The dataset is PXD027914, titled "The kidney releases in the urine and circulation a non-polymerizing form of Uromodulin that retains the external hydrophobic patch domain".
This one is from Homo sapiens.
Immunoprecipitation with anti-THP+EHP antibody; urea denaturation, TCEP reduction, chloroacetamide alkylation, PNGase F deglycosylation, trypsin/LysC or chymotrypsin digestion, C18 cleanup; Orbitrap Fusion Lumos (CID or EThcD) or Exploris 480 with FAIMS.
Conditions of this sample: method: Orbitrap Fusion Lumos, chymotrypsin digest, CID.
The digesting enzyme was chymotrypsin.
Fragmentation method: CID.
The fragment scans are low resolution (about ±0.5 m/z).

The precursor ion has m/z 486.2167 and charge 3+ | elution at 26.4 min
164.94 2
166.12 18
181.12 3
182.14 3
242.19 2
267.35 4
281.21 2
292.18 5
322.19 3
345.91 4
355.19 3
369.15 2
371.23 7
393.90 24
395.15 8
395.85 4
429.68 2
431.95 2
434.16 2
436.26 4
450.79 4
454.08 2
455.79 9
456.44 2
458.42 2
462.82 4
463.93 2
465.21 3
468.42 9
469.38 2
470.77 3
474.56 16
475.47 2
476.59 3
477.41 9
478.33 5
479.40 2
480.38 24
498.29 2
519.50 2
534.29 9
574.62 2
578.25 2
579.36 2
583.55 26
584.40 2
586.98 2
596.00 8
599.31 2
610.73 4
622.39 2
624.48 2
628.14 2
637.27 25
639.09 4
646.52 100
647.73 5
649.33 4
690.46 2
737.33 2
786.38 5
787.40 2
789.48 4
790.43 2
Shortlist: {"GSGETTYDHKNTF": "high"}
Formula: C62H89N17O24; Error: +1.1 ppm; Intensity explained: 36%; Backbone bonds with an ion: 4 of 12; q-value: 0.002; From protein: Apolipoprotein B-100 (APOB, P04114); Residues: 1406-1418; Precursor neutral mass: 1455.628 Da; Specificity: one end was not made by the enzyme; Order taken from the database: G1-T6, Y7-D8, H9-N11
Peak assignments: 166.12 y(1)+, 462.82 y(7)++, 480.38 precursor-H2O+++, 596.00 b(11)++, 646.52 y(5)+